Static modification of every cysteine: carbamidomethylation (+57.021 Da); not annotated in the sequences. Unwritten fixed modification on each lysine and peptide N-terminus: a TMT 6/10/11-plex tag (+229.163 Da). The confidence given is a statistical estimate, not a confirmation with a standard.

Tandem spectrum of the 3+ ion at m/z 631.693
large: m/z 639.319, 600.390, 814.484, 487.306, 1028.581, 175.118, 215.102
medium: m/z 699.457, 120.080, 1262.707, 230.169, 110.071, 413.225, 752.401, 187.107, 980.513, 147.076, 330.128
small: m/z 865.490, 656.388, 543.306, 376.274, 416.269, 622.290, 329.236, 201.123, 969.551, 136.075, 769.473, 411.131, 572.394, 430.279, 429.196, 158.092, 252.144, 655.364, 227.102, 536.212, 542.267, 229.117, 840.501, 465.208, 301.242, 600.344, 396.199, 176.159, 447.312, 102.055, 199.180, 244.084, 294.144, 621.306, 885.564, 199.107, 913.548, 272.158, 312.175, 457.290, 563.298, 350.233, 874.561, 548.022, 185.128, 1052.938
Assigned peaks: y1 175.118; y2 312.175; y3 413.225; y4 542.267; y5 639.319; y6 752.401; y7 865.490; y8 980.513; b1 329.236; b2 416.269; b3 487.306; b4 600.390; b5 699.457; b6 814.484; b7 913.548; b8 1028.581; y1-NH3 158.092; y3-NH3 396.199; y5-H2O 621.306; y5-NH3 622.290; a1 301.242; a4 572.394; internal AI 185.128; internal VD-CO 187.107; internal PE-CO 199.107; internal DI-CO 201.123; internal VD 215.102; internal PE 227.102; internal DI 229.117; internal SAI 272.158; internal DVD 330.128; internal VDVD 429.196; internal PETH 465.208; Imm-E 102.055; Imm-H 110.071; tag ion 230.169
Peptide candidates:
1) VSAIVDVDILPETHR, 99%
Modifications: only the fixed ones
Chemical formula: C81[13C]4H142N21[15N]O26
Share of listed intensity explained: 78%
Cleavages seen: 14 of 14
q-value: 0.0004
Source protein: Uncharacterized protein (NEMVEDRAFT_v1g123088, A7SLU2)
Taxon: Nematostella vectensis
Neutral mass: 1892.057 Da
Stretches of unproven order: none

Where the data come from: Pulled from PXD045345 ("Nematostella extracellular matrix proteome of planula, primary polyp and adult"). The sample originates from Nematostella vectensis. Sample conditions: material: decellularized mesoglea (extracellular matrix). Digest: trypsin. Acquisition was done on Q Exactive.